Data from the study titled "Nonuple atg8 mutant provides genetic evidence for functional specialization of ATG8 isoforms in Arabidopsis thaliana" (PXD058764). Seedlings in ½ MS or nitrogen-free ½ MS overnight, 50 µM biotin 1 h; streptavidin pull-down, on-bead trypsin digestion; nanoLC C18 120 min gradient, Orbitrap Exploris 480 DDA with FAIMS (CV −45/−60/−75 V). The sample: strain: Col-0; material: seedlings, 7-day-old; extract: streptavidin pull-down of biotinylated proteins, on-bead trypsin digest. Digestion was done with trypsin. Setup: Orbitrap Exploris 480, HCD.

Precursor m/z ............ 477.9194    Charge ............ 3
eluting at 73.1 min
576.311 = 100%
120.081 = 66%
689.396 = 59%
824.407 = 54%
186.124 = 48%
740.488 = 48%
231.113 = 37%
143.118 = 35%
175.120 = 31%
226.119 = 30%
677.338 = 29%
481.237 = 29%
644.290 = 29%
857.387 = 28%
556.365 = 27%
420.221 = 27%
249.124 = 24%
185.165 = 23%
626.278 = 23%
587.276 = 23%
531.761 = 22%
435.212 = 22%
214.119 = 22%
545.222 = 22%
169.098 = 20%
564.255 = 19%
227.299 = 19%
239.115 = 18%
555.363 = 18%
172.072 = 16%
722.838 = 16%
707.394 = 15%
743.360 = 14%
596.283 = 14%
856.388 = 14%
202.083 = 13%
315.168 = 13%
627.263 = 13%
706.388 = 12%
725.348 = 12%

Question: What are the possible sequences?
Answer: NSIDDVVLVGGSTR
Confidence: 99%

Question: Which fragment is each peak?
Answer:
y1	175.12
b2	202.08
internal VGG	214.12
b3	315.17
y4	420.22
b5	545.22
y6	576.31
b6-H2O	626.28
b6-NH3	627.26
b6	644.29
y7	689.40
b7-H2O	725.35
b7	743.36

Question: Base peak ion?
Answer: Ion: y6. m/z: 576.311. Corresponds to the last 6 residues (VGGSTR), charge 1+.